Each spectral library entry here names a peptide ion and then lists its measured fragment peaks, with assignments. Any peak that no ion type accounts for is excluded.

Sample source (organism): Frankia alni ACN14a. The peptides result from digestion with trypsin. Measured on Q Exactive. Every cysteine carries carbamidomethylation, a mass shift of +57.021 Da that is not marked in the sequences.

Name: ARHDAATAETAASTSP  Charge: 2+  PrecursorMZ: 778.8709
116.071 39 y1+
203.102 40 y2+
258.108 7 int(DAA)
462.224 17 y5+
480.231 7 b4+
503.739 60 b10-H2O++
512.746 41 b10++
539.256 100 b11-H2O++
548.264 43 b11++
583.783 75 b12++
618.291 28 b13-H2O++
622.306 7 b6+
627.300 7 b13++
712.335 10 b15-H2O++
769.869 7 precursor-H2O++
794.387 6 b8+
923.436 30 b9+
1024.489 6 b10+
1138.566 9 a12+
1166.562 20 b12+
1235.575 7 b13-H2O+
1236.558 6 b13-NH3+
1253.578 19 b13+
How sure: 0.99

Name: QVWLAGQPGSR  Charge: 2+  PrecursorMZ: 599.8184
86.097 68 immonium L/I
157.134 40 int(LA-CO)
159.092 47 immonium W
175.119 19 y1+
185.129 64 int(LA)
200.140 77 a2+
210.124 34 b2-H2O+
228.134 45 b2+
242.150 36 int(LAG)
396.204 12 b3-H2O+
397.187 35 b3-NH3+
399.197 18 y4-NH3+
414.212 16 b3+
416.225 43 y4+
590.814 22 precursor-H2O++
672.343 100 y7+
785.427 55 y8+
971.506 93 y9+
How sure: 0.99